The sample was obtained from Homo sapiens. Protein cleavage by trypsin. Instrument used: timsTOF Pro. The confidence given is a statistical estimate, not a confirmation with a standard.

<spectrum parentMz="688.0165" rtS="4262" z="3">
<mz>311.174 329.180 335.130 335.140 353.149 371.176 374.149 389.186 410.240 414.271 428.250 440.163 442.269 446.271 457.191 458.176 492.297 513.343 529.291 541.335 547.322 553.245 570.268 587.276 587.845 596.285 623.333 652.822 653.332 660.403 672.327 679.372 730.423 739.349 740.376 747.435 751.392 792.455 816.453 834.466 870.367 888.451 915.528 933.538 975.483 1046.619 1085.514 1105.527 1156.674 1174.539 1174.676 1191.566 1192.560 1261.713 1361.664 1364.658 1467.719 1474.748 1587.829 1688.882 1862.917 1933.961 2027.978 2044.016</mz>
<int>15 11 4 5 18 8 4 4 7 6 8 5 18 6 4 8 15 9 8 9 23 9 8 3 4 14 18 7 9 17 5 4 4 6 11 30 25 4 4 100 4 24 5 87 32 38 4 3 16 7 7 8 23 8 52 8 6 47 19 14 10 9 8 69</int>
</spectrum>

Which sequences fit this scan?
QAC[+71.0371]TLLGISESHQMGIFR (prob. 0.99)

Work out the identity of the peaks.
y4 = 492.297; y5 = 623.333; y6 = 751.392; y7 = 888.451; y8 = 975.483; y10 = 1191.566; y10²⁺ = 596.285; y11²⁺ = 652.822; y12 = 1361.664; y13 = 1474.748; y14 = 1587.829; y15 = 1688.882; y16 = 1862.917; y17 = 1933.961; b3 = 374.149; y10-NH3 = 1174.539; y10-H2O²⁺ = 587.276; y12-H2O²⁺ = 672.327; b4-H2O = 457.191; b4-NH3 = 458.176; b5-H2O = 570.268; b7-H2O = 740.376; internal C[+71.0371]TL-H2O = 371.176; internal C[+71.0371]TL = 389.186

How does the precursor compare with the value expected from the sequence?
The deviation from the calculated m/z of 688.0118 is +6.8 ppm.